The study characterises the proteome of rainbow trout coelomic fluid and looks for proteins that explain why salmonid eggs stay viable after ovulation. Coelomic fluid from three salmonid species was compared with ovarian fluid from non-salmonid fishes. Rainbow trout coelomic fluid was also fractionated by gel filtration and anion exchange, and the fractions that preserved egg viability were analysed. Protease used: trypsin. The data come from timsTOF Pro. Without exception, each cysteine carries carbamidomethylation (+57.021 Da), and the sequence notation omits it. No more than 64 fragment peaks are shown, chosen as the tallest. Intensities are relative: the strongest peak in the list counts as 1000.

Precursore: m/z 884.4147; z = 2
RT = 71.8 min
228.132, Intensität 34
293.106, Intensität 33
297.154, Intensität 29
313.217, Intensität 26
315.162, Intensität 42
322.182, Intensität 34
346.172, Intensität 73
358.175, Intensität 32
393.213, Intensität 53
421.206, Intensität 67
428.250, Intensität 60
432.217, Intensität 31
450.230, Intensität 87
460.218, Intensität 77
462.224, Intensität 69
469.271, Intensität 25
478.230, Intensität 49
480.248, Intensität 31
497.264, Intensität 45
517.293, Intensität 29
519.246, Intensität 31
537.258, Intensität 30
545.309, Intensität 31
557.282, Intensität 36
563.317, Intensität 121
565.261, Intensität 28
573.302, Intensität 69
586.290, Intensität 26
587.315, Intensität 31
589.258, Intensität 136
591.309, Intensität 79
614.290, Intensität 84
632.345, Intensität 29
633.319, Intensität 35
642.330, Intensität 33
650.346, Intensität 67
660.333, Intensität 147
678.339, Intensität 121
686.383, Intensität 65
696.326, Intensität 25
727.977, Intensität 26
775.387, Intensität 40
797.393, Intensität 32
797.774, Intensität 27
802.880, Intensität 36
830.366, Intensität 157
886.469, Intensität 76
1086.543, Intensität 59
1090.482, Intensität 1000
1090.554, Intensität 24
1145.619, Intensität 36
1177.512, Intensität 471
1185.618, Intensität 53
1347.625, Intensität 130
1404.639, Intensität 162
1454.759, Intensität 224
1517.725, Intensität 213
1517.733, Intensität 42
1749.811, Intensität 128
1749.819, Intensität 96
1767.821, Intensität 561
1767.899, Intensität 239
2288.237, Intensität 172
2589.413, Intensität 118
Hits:
1. YSIGGLSPYSEYEFR, probability 99%
Mods: none
Formula: C82H114N18O26
Calculated monoisotopic mass: 1766.8152 Da
Mass error: -0.2 ppm
Share of listed intensity explained: 66%
Stretches of unproven order: S10-E11, Y12-E13, F14-R15
Peak labels: 322.182 (y2+) | 614.290 (y4+) | 830.366 (y6+) | 1090.482 (y8+) | 1177.512 (y9+) | 589.258 (y9++) | 1347.625 (y11+) | 1404.639 (y12+) | 1517.725 (y13+) | 802.880 (y14++) | 421.206 (b4+) | 478.230 (b5+) | 591.309 (b6+) | 678.339 (b7+) | 775.387 (b8+) | 346.172 (b3-H2O+) | 460.218 (b5-H2O+) | 573.302 (b6-H2O+) | 660.333 (b7-H2O+) | 393.213 (a4+) | 450.230 (a5+) | 563.317 (a6+) | 650.346 (a7+) | 1767.821 (prec+) | 228.132 (internal IGG) | 315.162 (internal SIGG)